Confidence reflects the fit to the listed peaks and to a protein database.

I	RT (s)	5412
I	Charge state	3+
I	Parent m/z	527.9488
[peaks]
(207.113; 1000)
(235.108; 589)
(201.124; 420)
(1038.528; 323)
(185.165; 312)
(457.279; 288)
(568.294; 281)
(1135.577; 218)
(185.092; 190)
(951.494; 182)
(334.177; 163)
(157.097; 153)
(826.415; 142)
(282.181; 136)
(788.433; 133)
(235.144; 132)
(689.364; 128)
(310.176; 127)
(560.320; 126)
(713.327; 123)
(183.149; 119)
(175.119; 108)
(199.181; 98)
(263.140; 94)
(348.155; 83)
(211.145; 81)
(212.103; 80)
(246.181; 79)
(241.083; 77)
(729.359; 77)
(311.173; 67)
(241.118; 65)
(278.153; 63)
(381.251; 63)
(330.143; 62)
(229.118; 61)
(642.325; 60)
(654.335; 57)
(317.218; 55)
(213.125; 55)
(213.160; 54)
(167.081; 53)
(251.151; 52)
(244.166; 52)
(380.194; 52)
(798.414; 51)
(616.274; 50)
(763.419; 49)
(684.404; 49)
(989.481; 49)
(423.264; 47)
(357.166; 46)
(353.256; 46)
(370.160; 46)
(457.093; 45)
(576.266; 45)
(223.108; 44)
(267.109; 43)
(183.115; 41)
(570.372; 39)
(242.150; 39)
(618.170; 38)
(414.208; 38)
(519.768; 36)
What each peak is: y2 +YK = 310.176, y3 +L = 423.264, y4 +H = 560.320, y5 +E = 689.364, y6 +V = 788.433, y7 +Y = 951.494, y8 +S = 1038.528, y8++ = 519.768, y9 +P = 1135.577, y9++ = 568.294, b2 +AY = 235.108, b3 +V = 334.177, a2 = 207.113, int. PS-CO = 157.097, int. PS-H2O = 167.081, int. IP-CO = 183.149, int. PS = 185.092, int. VI-CO = 185.165, int. VE-CO = 201.124, int. IP = 211.145, int. VI = 213.160, int. VE = 229.118, int. YV-CO = 235.144, int. HL = 251.151, int. YV = 263.140, int. EH = 267.109, int. PSY-H2O = 330.143, int. PSY = 348.155, int. EHL = 380.194, int. PSYVE = 576.266, int. PSYVEH = 713.327
Interpretation: AYVIPSYVEHLYK
Reliability: 99%
Monoisotopic mass: 1580.8239 Da
Precursor mass error: +0.4 ppm
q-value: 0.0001

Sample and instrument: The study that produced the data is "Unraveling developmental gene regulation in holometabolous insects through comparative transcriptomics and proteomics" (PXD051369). Species sampled: Bombyx mori. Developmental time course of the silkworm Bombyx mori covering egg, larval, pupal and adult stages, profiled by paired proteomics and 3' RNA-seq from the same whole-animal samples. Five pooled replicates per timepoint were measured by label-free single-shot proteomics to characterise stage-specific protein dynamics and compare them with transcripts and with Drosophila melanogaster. Conditions of this sample: material: whole animal; time: egg, freshly laid (white); stage: egg. Proteolysis was carried out with trypsin. Data were collected with HCD fragmentation on Orbitrap Exploris 480.